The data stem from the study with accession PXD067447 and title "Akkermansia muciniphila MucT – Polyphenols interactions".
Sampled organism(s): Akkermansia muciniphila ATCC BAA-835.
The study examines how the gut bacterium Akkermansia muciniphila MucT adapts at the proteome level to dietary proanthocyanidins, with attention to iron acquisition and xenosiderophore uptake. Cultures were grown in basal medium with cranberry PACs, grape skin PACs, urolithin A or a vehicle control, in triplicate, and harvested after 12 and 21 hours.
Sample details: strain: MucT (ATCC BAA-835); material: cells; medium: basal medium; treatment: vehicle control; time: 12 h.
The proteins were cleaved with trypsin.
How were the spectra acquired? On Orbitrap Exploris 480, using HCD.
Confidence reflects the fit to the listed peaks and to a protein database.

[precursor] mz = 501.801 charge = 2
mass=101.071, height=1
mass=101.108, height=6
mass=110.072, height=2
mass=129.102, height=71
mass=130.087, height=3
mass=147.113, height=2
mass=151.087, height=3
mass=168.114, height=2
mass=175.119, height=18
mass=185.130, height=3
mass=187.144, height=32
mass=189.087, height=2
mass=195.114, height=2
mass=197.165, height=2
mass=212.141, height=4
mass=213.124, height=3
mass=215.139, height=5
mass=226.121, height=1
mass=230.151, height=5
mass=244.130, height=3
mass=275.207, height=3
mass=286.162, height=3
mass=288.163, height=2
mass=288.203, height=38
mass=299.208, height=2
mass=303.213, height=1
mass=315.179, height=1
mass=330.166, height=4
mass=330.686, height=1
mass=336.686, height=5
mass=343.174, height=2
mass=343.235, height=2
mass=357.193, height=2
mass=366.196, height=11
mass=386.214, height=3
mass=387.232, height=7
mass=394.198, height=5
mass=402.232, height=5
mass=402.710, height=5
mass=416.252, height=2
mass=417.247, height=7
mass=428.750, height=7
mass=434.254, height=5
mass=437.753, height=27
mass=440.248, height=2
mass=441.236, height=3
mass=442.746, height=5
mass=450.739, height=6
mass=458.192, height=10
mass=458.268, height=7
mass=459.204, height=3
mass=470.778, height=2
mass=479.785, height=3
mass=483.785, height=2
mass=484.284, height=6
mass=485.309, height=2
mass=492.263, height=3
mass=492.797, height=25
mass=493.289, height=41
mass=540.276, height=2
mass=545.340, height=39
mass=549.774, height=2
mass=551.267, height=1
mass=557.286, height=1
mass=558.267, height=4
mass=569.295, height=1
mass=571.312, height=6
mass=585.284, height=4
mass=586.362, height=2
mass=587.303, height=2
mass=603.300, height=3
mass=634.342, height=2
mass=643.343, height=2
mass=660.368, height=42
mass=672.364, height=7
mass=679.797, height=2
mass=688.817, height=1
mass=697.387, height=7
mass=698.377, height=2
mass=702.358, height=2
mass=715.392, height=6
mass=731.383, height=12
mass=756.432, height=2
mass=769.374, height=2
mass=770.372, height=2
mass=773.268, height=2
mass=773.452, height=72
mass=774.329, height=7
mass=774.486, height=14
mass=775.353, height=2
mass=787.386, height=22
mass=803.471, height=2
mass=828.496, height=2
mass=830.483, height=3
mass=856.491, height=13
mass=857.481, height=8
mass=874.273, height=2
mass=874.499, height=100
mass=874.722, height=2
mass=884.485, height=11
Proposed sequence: KTLDKEIR
ID confidence: secure
Other contenders: n/a
Modifications: none | Explained intensity: 59% | Cleavages seen: 7 of 7 | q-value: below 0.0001 | Source protein: Uncharacterized protein (Amuc_1230, B2URH0) | Species: Akkermansia muciniphila
Annotated peaks: 101.108 is a1; 175.119 is y1; 212.141 is b2-H2O; 213.124 is b2-NH3; 230.151 is b2; 244.130 is int(DK); 288.203 is y2; 330.686 is y5^2; 343.235 is b3; 387.232 is y6^2; 417.247 is y3; 428.750 is y7-H2O^2; 437.753 is y7^2; 440.248 is b4-H2O; 441.236 is b4-NH3; 458.268 is b4; 492.797 is precursor-H2O^2; 493.289 is precursor-NH3^2; 545.340 is y4; 586.362 is b5; 643.343 is y5-NH3; 660.368 is y5; 697.387 is b6-H2O; 698.377 is b6-NH3; 715.392 is b6; 756.432 is y6-NH3; 773.452 is y6; 828.496 is b7; 856.491 is y7-H2O; 857.481 is y7-NH3; 874.499 is y7
Probably co-isolated: TLDTHMKR (2+), giving 215.139 is b2; 303.213 is y2; 330.166 is b3; 434.254 is y3; 571.312 is y4; 672.364 is y5; 787.386 is y6